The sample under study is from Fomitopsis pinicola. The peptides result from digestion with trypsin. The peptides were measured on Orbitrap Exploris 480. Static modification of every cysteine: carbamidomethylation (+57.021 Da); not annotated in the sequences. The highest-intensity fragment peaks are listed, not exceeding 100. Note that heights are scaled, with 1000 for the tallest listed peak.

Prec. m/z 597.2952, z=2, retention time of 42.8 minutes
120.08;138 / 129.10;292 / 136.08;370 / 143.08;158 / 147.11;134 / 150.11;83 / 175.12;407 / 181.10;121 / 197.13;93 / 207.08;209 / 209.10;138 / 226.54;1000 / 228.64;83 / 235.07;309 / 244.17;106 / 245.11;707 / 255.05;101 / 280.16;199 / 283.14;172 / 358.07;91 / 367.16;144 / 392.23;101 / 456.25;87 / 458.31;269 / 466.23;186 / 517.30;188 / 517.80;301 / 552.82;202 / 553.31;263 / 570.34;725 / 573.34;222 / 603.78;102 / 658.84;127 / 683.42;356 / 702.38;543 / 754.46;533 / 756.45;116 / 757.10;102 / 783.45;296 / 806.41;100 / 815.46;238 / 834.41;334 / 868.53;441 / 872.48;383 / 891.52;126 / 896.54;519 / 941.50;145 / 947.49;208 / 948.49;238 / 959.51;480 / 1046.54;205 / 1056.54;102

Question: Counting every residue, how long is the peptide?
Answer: It has 11 residues.

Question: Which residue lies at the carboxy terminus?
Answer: Residue: arginine (R).

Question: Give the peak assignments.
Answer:
175.12,y1
207.08,a2
235.07,b2
458.31,y4
573.34,y5
702.38,y6
815.46,y7
872.48,y8
941.50,y9-H2O
959.51,y9
1046.54,y10

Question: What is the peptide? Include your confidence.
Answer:
1. M(ox)SSGIEDAVLR - 99%
Looks chimeric with: RTQIINGLHALPGQIR/3 at m/z 596.35, with y5 570.34, y6 683.42, y7 754.46, b7 783.45, y8 891.52, b8 896.54